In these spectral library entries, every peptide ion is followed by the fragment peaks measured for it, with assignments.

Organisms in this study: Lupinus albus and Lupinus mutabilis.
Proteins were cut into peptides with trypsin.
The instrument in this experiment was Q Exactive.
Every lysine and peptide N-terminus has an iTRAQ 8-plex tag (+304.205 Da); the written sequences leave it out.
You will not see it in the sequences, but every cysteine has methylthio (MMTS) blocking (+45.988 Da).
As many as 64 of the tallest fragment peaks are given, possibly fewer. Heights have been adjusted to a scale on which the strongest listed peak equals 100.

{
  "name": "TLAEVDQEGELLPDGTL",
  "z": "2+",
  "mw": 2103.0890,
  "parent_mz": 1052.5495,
  "data": [[102.06, 7], [130.07, 7], [136.12, 7], [139.09, 9], [141.10, 9], [143.10, 12], [145.11, 15], [147.11, 5], [149.12, 6], [159.09, 17], [161.11, 4], [163.11, 5], [175.12, 6], [181.09, 5], [185.09, 7], [187.07, 5], [197.13, 6], [201.18, 21], [203.19, 6], [205.19, 9], [213.09, 21], [215.14, 4], [219.20, 20], [221.20, 8], [223.20, 9], [227.10, 5], [244.13, 6], [258.11, 5, "int(QE)"], [262.15, 4], [270.11, 16, "int(PDG)"], [300.16, 4], [305.21, 17, "cleaved tag"], [325.15, 10], [343.16, 9], [353.15, 11], [371.16, 26], [387.20, 7], [404.28, 19], [406.26, 8, "b1+"], [434.25, 8], [451.32, 31], [466.24, 5], [484.24, 23, "y5-H2O+"], [502.25, 100, "y5+"], [519.34, 9, "b2+"], [548.37, 5], [590.37, 10, "b3+"], [595.82, 11], [615.33, 10, "y6+"], [624.32, 6], [634.30, 14], [648.85, 6], [719.42, 30, "b4+"], [754.40, 12], [802.93, 20], [818.49, 27, "b5+"], [850.48, 6], [933.52, 29, "b6+"], [1061.58, 17, "b7+"], [1161.60, 8], [1190.62, 24, "b8+"], [1376.68, 46, "b10+"], [1489.77, 45, "b11+"], [1602.84, 41, "b12+"]]
}
Confidence in the match: 99%

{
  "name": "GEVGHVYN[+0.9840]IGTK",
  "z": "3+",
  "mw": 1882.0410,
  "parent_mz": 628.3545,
  "data": [[101.09, 18], [102.06, 19], [129.10, 23], [136.08, 39], [139.09, 14], [141.10, 30], [143.11, 45], [145.11, 71], [147.11, 26], [149.12, 16], [156.08, 30], [159.10, 21], [161.11, 26], [163.11, 40], [175.12, 63], [201.18, 100], [203.18, 30], [205.19, 20], [219.19, 71], [221.20, 22], [223.20, 16], [289.17, 53], [303.17, 33], [305.21, 42], [327.22, 14], [376.25, 21], [378.72, 56], [392.72, 98, "b5++"], [404.28, 15], [418.30, 40], [433.27, 28], [442.25, 26, "b6++"], [451.32, 51, "y1+"], [475.32, 13], [491.28, 13, "b2+"], [497.81, 13], [501.24, 18], [546.33, 12], [581.30, 25, "b8++"], [590.35, 18, "b3+"], [605.36, 16], [609.38, 28], [617.85, 15], [619.32, 20], [637.31, 16], [647.36, 67, "b4+"], [686.39, 13], [722.47, 23, "y4+"], [754.43, 18], [770.41, 13], [784.43, 19, "b5+"], [790.44, 14], [822.44, 15], [834.42, 44], [837.50, 17, "y5+"], [928.45, 16], [948.51, 78], [950.51, 35], [966.51, 15], [1000.57, 16, "y6+"], [1034.52, 14], [1104.60, 15], [1108.61, 24], [1112.58, 36]]
}
Confidence in the match: 99%

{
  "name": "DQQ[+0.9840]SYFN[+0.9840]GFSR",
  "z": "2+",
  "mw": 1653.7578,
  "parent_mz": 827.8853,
  "data": [[101.08, 7], [110.07, 19], [136.08, 15, "immonium Y"], [139.09, 10], [141.10, 11], [143.11, 25], [145.11, 34], [147.11, 11], [149.12, 13], [159.10, 8], [161.11, 10], [163.11, 15], [175.12, 22, "y1+"], [188.13, 7], [201.18, 49], [203.19, 16], [205.18, 17], [219.19, 37], [221.20, 10], [223.20, 13], [245.12, 11], [305.21, 19, "cleaved tag"], [420.24, 58, "b1+"], [434.25, 34], [451.32, 26], [466.24, 100, "y4+"], [488.76, 7], [535.27, 7], [545.77, 10], [548.30, 10, "b2+"], [565.29, 22], [581.27, 21, "y5+"], [614.38, 20], [658.81, 16], [663.38, 8], [677.34, 11, "b3+"], [684.37, 13], [700.33, 17], [708.85, 11], [712.36, 29], [729.41, 14], [745.35, 8], [764.37, 20, "b4+"], [773.37, 14], [784.00, 12], [805.51, 9], [818.87, 13, "parent-H2O++"], [842.49, 17], [861.45, 7], [927.43, 9, "b5+"], [976.48, 8], [978.43, 12, "y8+"], [994.47, 7], [1061.53, 8], [1074.51, 9, "b6+"], [1107.48, 8, "y9+"], [1189.53, 27, "b7+"], [1218.51, 9, "y10-NH3+"], [1233.51, 10], [1235.53, 21, "y10+"], [1348.49, 9], [1350.55, 33], [1508.68, 8], [1510.66, 16]]
}
Confidence in the match: 99%

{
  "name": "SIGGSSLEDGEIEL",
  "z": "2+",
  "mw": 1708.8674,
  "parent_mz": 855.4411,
  "data": [[102.06, 28], [110.07, 15], [129.09, 17], [130.07, 17], [132.10, 16, "y1+"], [134.10, 15], [136.08, 23], [141.09, 16], [143.11, 28], [145.10, 35], [147.11, 14], [159.09, 16], [161.11, 14], [163.11, 15], [173.09, 13], [187.09, 33], [188.12, 23], [197.13, 26], [199.11, 9], [201.17, 56], [203.19, 11], [215.14, 25], [219.20, 42], [221.20, 10], [223.20, 10], [227.09, 10], [233.11, 14], [243.14, 95, "y2-H2O+"], [251.14, 31], [302.11, 24], [305.21, 28], [320.13, 10], [364.23, 14], [374.23, 14, "y3+"], [379.21, 11], [392.24, 28, "b1+"], [404.28, 11], [415.20, 15], [418.29, 18], [444.76, 10], [451.32, 43], [505.33, 23, "b2+"], [562.35, 14, "b3+"], [580.37, 9], [619.38, 10, "b4+"], [624.37, 15], [693.44, 12], [706.40, 17, "b5+"], [723.44, 11], [775.42, 18, "b6-H2O+"], [793.44, 24, "b6+"], [838.47, 14], [861.50, 9], [888.50, 14, "b7-H2O+"], [906.52, 28, "b7+"], [962.50, 11], [1035.56, 40, "b8+"], [1150.58, 31, "b9+"], [1196.59, 18], [1207.61, 18, "b10+"], [1308.65, 15, "a11+"], [1318.64, 10, "y13+"], [1336.65, 100, "b11+"], [1449.74, 12, "b12+"]]
}
Confidence in the match: 99%